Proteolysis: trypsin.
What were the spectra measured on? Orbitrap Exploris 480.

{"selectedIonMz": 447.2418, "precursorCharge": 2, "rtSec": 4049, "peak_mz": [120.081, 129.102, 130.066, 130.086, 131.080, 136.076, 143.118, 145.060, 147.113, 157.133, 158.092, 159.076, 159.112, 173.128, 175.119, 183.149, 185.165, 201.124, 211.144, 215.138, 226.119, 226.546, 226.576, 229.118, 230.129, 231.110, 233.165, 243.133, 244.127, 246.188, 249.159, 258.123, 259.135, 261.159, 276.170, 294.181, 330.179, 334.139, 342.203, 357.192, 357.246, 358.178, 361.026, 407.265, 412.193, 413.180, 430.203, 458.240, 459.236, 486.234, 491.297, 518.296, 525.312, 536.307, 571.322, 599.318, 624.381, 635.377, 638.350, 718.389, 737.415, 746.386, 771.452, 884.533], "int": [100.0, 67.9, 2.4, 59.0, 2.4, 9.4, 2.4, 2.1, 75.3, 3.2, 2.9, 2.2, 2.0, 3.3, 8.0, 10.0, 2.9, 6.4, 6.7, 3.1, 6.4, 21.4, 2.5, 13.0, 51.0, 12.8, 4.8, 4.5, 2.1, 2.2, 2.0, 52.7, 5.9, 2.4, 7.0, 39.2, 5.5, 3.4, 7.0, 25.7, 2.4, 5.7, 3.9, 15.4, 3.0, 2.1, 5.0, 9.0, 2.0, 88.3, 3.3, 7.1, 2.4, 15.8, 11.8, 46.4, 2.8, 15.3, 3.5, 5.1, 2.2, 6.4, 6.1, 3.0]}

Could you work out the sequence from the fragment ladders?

Taking the precursor at m/z 447.2418 with its charge of 2+, we get a neutral mass of 892.469 Da.

y ladder, read from the C-terminal end, beginning with water plus a proton (19.018):
y1 147.113: +128.095 = K
y2 294.181: +147.068 = F
y3 407.265: +113.084 = L/I
y4 536.307: +129.042 = E
y5 635.377: +99.070 = V
From the last y ion to the intact peptide (MH+): 258.10 = tentatively E + E

Combined: <gap 258.10>VELFK. These steps give only the mass of each gap. Each L may be isoleucine.

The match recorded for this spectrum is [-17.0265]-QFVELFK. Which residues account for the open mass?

- [-17.0265]-QF: calculated 258.100, observed 258.10
Whole peptide: calculated 892.469 Da, measured 892.469.

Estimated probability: 98%
Annotated peaks:
  120.081 Imm-F
  147.113 y(1)
  129.102 y(1)-H2O
  130.086 y(1)-NH3
  294.181 y(2)
  536.307 y(4)
  407.265 y(3)
  635.377 y(5)
  231.110 a(2)
  518.296 y(4)-H2O
  342.203 internal VEL
  276.170 y(2)-H2O
  358.178 b(3)
  330.179 a(3)
Looks chimeric with: GSVIPLFVHQIK (3+, m/z 446.60): b(2) 145.060, b(3) 244.127, y(4) 525.312, y(5) 624.381, y(6) 771.452, y(7) 884.533